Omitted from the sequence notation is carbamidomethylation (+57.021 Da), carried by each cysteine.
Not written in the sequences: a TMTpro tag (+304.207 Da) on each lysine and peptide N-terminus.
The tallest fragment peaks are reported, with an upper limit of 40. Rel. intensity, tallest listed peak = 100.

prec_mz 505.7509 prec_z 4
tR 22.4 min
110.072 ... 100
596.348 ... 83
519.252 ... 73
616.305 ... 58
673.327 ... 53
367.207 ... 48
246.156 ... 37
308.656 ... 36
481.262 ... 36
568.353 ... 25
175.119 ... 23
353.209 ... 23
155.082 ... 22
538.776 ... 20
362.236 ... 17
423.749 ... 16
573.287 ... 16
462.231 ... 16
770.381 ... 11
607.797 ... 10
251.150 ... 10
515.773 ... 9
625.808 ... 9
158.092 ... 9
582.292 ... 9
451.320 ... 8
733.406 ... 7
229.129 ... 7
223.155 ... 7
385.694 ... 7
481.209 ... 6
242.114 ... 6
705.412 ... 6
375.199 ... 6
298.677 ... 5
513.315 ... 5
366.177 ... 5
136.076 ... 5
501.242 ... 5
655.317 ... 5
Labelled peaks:
- 110.072: imm. H
- 155.082: int(PG)
- 158.092: y1-NH3
- 175.119: y1
- 223.155: int(HL-CO)
- 229.129: y2-NH3
- 242.114: int(SPG)
- 246.156: y2
- 251.150: int(HL)
- 298.677: b3 2+
- 308.656: y6 2+
- 362.236: b1
- 366.177: int(HLD)
- 367.207: b4 2+
- 375.199: y3
- 385.694: y8 2+
- 423.749: b5 2+
- 462.231: y4
- 481.262: b6 2+
- 519.252: y5
- 538.776: b7 2+
- 568.353: a3
- 573.287: b8-H2O 2+
- 582.292: b8 2+
- 596.348: b3
- 616.305: y6
- 625.808: b9 2+
- 655.317: y7-H2O
- 673.327: y7
- 705.412: a4
- 733.406: b4
- 770.381: y8
Peptide candidates:
- GPHHLDN(+0.98)SSPGPGSEAR, very high, 99%
Molecular formula: C78[13C]7H131N25[15N]2O30 | Monoisotopic mass: 2018.9731 Da | Intensity explained: 92% | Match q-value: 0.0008 | Source protein: Ataxin-2-like protein (ATXN2L, Q8WWM7) | Position in protein: 383-399 | Residues whose order the peaks leave open: P2-H3

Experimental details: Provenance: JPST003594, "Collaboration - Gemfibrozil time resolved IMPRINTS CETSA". The material is from Homo sapiens. Recorded for this sample: strain: PC3; fraction: 18. Enzyme used for proteolysis: trypsin. Spectra from Q Exactive, fragmentation method HCD.